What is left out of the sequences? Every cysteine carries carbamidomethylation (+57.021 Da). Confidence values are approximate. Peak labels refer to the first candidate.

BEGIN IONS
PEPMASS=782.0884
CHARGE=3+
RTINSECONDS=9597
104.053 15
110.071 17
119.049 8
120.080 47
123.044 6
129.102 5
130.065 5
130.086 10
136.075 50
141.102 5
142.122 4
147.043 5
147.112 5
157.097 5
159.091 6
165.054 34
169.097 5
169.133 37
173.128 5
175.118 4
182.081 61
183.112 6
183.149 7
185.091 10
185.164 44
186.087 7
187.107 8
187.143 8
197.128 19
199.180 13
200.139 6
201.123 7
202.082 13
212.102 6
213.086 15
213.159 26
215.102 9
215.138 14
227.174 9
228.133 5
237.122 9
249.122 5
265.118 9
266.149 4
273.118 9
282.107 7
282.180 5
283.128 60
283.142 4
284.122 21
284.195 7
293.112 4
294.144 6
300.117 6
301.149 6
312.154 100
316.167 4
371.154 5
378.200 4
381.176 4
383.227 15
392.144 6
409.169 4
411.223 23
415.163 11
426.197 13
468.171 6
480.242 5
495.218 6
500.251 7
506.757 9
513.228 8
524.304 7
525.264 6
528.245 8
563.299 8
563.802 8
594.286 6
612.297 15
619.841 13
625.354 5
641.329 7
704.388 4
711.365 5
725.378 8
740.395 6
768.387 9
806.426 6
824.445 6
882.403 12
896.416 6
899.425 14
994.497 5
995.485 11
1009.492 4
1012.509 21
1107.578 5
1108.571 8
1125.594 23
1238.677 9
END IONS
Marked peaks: [(104.05, "immonium M"), (136.08, "immonium Y"), (182.08, "y1"), (185.16, "a2"), (213.16, "b2"), (265.12, "y2-H2O"), (273.12, "ANS internal"), (282.11, "SPD-H2O internal"), (283.13, "y2"), (284.12, "PDA internal"), (284.20, "b3"), (300.12, "SPD internal"), (301.15, "VSN internal"), (312.15, "PVD internal"), (316.17, "AML internal"), (371.15, "SPDA internal"), (378.20, "y3-H2O"), (411.22, "PVDV internal"), (415.16, "PDAM internal"), (426.20, "NPVD internal"), (524.30, "PVDVL internal"), (528.25, "PDAML internal"), (625.35, "PVDVLT internal"), (641.33, "PDAMLL internal"), (711.37, "y20+++"), (740.40, "a8"), (768.39, "b8"), (806.43, "y7"), (882.40, "b9-NH3"), (899.43, "b9"), (994.50, "b10-H2O"), (995.49, "b10-NH3"), (1012.51, "b10"), (1107.58, "b11-H2O"), (1108.57, "b11-NH3"), (1125.59, "b11"), (1238.68, "b12")]
First choice: LVANSPDAMLLIVSNPVDVLTY (prob. 90%)
Elemental formula: C106H174N24O33S
Calculated mass: 2343.2396 Da
Error: +1.6 ppm
Matched intensity: 53%
Cleavages seen: 10 of 21
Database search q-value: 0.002
From protein: L-lactate dehydrogenase (Bma-ldh-1, A0A0I9N7Y1)
Species: Brugia malayi
Measured neutral mass: 2343.243 Da

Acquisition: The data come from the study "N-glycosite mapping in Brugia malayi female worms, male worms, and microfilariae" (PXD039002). In terms of species, the sample is from Brugia malayi. Experimental condition: material: microfilariae; time: microfilariae; treatment: PNGase F deglycosylation in 18O water; extract: total tryptic peptides (no enrichment). Protein digestion was performed with trypsin. Note that the data were acquired on Q Exactive with HCD fragmentation.